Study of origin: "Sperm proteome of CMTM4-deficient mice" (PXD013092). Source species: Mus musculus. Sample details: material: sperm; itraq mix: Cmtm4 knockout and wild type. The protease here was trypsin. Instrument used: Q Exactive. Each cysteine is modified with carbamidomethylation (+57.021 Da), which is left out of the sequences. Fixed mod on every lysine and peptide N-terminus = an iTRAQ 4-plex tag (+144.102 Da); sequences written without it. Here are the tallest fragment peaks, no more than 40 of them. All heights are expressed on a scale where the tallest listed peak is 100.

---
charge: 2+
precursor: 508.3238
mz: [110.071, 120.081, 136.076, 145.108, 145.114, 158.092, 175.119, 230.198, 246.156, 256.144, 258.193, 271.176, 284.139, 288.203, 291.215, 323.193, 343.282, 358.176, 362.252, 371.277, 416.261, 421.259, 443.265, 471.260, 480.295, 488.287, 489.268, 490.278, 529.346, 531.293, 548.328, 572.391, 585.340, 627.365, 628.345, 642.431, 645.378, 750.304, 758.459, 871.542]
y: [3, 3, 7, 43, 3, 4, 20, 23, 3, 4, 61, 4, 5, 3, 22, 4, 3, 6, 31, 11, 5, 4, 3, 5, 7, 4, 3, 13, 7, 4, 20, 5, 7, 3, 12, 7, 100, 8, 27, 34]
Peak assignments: y1 (175.119) | y2 (288.203) | y4 (548.328) | y5 (645.378) | y5^2+ (323.193) | y6 (758.459) | b1 (258.193) | b2 (371.277) | y1-NH3 (158.092) | y2-NH3 (271.176) | y4-NH3 (531.293) | y5-NH3 (628.345) | a1 (230.198) | a2 (343.282) | int. PPY (358.176) | int. LPPY (471.260) | immonium Y (136.076) | intact tag (145.108)
Matches: {"LLPPYLR": "secure, 98%"}
PTMs: only the fixed ones; Elemental formula: C47[13C]3H82N11[15N]O10; Theoretical neutral mass: 1014.6348 Da; Precursor mass error: -1.7 ppm; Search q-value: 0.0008; From protein: Nicotinamide phosphoribosyltransferase (Nampt, Q99KQ4); Measured neutral mass: 1014.633 Da; Stretches of unproven order: P4-Y5